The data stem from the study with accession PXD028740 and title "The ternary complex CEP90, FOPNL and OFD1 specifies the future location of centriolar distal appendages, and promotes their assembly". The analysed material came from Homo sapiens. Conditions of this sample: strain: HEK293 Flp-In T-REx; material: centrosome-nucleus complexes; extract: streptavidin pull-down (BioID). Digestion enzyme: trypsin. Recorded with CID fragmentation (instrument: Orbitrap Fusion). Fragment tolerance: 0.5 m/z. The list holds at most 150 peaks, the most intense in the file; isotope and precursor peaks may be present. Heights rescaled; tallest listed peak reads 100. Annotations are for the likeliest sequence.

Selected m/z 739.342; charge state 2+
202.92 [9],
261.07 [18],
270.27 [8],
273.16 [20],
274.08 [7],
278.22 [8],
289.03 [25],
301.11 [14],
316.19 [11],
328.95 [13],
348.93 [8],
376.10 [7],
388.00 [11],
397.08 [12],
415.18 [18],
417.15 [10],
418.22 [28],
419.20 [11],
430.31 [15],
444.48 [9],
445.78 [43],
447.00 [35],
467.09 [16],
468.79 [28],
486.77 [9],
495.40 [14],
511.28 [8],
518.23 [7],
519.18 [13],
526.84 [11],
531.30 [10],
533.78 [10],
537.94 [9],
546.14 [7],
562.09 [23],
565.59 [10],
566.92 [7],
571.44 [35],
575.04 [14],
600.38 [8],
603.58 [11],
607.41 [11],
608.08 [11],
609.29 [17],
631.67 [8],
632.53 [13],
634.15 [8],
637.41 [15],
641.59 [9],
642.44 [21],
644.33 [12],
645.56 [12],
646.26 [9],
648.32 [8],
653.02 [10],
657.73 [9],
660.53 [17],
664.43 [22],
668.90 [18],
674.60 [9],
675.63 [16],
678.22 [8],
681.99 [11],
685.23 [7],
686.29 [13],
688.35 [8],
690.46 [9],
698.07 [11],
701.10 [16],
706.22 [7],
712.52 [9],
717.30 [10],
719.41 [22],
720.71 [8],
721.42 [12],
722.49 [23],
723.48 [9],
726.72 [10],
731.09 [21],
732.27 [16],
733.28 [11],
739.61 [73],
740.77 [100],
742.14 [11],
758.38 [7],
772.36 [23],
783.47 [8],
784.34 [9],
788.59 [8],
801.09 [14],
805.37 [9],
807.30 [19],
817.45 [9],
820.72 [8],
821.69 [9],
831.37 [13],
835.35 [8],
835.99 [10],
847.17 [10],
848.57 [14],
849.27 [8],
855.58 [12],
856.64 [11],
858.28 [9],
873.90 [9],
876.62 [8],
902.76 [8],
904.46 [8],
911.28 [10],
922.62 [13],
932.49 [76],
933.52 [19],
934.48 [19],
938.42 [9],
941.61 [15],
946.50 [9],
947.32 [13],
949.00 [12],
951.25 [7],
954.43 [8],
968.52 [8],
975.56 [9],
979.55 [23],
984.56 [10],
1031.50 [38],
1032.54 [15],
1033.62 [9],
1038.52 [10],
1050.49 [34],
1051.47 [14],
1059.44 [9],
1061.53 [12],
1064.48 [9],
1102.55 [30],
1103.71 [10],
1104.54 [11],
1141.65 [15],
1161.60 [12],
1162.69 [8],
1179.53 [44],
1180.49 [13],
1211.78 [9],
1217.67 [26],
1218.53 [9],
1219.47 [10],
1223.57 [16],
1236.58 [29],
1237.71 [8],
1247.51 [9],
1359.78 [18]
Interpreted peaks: 289.03 y2; 418.22 y3; 531.30 y4; 644.33 y5; 772.36 y6; 932.49 y7; 1031.50 y8; 1102.55 y9; 1217.67 y10; 261.07 b2; 376.10 b3; 546.14 b5; 706.22 b6; 947.32 b8; 518.23 a5; 933.52 y7 isotope; 1032.54 y8 isotope; 1103.71 y9 isotope; 1218.53 y10 isotope
Top candidate: MEDAVC[Carbamidomethyl]QLLENR, 0.99
Modified residues: carbamidomethylation on C6
Molecular formula: C59H100N18O22S2
Share of listed intensity explained: 17%
Bonds covered: 9 of 11
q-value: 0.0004
From protein: Centriolar satellite-associated tubulin polyglutamylase complex regulator 1 (CSTPP1, Q9H6J7)